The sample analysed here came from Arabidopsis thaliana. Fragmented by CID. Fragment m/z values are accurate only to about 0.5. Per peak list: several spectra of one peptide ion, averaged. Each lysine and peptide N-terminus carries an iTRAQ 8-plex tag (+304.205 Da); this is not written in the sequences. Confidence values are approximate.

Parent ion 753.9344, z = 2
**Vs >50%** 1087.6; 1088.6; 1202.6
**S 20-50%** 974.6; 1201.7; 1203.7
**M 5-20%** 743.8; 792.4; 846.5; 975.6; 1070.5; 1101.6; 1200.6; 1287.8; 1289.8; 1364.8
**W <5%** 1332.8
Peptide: DLQMVNLTLR
Probability: 99%
Elemental formula: C58[13C]7H115N18[15N]O19S | Calculated mass: 1505.8543 Da | Order not fixed by the main ion series: V5-L9
Fragment assignments:
mz,ion
792.4,b4
846.5,y7
974.6,y8
975.6,y8 13C
1070.5,y9-NH3
1087.6,y9
1088.6,y9 13C
1101.6,b7-NH3
1201.7,b8-H2O
1202.6,b8-NH3
1203.7,b8-NH3 13C
1332.8,b9